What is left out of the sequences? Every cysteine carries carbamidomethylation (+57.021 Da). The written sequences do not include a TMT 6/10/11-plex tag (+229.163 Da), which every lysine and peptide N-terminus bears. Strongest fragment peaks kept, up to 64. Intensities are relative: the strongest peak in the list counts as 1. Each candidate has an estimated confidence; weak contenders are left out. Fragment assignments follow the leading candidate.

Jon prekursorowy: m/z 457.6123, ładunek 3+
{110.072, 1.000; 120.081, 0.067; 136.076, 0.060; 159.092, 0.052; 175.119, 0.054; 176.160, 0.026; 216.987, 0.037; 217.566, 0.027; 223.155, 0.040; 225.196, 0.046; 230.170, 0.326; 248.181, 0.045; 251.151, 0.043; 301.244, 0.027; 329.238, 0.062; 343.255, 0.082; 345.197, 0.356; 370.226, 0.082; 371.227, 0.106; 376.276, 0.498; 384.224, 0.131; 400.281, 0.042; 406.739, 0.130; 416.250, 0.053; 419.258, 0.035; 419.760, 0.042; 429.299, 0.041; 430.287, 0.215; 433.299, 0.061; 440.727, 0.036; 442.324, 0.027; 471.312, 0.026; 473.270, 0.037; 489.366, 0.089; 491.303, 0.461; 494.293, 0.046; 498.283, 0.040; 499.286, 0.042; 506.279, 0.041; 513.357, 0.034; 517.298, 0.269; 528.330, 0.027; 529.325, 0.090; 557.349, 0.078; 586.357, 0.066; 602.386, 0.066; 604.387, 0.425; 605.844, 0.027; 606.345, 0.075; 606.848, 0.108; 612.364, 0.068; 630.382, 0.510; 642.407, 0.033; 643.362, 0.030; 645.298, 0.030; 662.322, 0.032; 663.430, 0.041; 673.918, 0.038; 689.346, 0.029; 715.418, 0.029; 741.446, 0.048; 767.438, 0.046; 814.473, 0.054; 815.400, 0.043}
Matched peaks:
376.276 → y1
491.303 → y2
604.387 → y3
741.446 → y4
371.227 → y4++
416.250 → b1
517.298 → b2
630.382 → b3
767.438 → b4
384.224 → b4++
498.283 → b6++
419.258 → y5-NH3++
499.286 → b2-H2O
602.386 → a3
223.155 → int. LH-CO
251.151 → int. LH
110.072 → imm. H
159.092 → imm. W
230.170 → cleaved tag
Ranking: {"WTLHLDK": "near certain"}
Mods: only the fixed ones | Formula: C59[13C]8H105N13[15N]2O15 | Intensity explained: 61% | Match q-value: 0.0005 | Source protein: Receptor (chemosensory) transporter protein 4 (Rtp4, A0ABK0KWB4) | Residues: 27-33 | Organism: Rattus norvegicus | Neutral mass: 1369.815 Da | Order not shown by the fragments: none

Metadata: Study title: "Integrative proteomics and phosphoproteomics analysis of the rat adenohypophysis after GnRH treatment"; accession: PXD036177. Biological source: Rattus norvegicus. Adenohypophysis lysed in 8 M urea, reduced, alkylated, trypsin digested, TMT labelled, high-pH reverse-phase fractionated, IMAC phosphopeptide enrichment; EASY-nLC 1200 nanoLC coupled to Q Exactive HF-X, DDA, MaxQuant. enzyme=trypsin. Acquired with HCD fragmentation.